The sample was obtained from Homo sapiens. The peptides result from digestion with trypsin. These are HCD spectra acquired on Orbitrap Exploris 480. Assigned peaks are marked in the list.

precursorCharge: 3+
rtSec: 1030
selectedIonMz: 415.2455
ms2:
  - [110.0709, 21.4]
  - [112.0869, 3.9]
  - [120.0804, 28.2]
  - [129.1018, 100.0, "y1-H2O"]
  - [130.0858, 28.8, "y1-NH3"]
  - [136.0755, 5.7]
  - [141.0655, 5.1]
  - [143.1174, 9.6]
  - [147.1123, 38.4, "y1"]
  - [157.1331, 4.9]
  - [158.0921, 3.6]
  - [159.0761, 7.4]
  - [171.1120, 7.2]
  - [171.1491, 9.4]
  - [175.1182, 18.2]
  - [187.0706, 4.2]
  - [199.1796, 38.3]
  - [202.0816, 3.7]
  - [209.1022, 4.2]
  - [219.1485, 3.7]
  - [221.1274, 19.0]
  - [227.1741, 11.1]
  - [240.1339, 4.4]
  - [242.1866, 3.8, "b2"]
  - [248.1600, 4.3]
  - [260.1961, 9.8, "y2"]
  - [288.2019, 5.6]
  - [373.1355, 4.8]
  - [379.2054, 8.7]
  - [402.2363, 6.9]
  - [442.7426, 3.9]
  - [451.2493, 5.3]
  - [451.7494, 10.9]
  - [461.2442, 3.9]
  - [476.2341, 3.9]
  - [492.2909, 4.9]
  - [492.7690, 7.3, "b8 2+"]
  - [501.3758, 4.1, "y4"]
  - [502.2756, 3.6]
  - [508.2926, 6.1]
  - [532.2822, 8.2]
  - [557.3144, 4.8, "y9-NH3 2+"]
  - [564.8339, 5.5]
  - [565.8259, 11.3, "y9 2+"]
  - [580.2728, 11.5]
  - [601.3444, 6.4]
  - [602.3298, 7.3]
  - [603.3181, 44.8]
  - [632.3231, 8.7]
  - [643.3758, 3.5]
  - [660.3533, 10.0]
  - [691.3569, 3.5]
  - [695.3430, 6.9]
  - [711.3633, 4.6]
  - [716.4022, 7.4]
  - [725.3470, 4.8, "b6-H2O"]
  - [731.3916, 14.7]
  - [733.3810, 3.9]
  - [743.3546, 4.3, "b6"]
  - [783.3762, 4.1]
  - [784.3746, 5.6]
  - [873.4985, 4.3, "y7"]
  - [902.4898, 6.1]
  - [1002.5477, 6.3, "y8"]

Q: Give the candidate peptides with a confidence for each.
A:
#1 IKEENEKLLK (prob. 0.99)